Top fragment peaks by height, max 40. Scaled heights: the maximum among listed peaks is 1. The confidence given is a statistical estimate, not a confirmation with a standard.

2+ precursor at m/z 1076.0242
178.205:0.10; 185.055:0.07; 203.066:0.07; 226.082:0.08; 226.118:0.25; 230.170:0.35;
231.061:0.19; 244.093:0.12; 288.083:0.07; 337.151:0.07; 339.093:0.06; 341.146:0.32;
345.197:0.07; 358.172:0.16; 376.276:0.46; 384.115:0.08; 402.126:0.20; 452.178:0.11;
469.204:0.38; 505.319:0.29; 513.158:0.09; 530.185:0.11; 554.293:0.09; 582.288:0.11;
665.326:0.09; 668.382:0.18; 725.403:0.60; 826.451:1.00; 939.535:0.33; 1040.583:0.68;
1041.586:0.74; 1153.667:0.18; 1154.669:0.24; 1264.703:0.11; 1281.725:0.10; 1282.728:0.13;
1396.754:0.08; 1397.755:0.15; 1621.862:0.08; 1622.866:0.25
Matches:
1) DDGNQPQDQITITGYEK(tmt): 0.99
Modified residues: a TMT 6/10/11-plex tag on K17
Monoisotopic mass: 2150.0330 Da
Error: +0.4 ppm
Share of listed intensity explained: 85%
Cleavages seen: 14 of 16
Organism: Mus musculus
Order not fixed by the main ion series: P6-Q7
Peaks accounted for: y1 at 376.276 | y2 at 505.319 | y3 at 668.382 | y4 at 725.403 | y5 at 826.451 | y6 at 939.535 | y7 at 1040.583 | y8 at 1153.667 | y9 at 1281.725 | y10 at 1396.754 | y12 at 1621.862 | b2 at 231.061 | b3 at 288.083 | b4 at 402.126 | b5 at 530.185 | y9-NH3 at 1264.703 | b4-H2O at 384.115 | b5-NH3 at 513.158 | a2 at 203.066 | int QP at 226.118 | int QD at 244.093 | int PQD at 341.146 | int QPQD at 469.204 | int PQDQI at 582.288 | intact tag at 230.170 | y7+i at 1041.586 | y8+i at 1154.669 | y9+i at 1282.728

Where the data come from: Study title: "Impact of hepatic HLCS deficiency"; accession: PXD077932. The biological source of the sample is Mus musculus. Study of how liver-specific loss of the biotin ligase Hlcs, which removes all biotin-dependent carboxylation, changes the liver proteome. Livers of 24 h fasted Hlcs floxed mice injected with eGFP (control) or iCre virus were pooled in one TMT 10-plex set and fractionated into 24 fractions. Conditions of this sample: run type: fraction series; material: liver; genotype: Hlcs floxed; time: 24 h fasted; tmt mix: eGFP-injected control and iCre-injected Hlcs liver knockout; fraction: 8. The sample was digested using trypsin. Tandem mass spectra were obtained on Orbitrap Fusion Lumos by means of HCD fragmentation.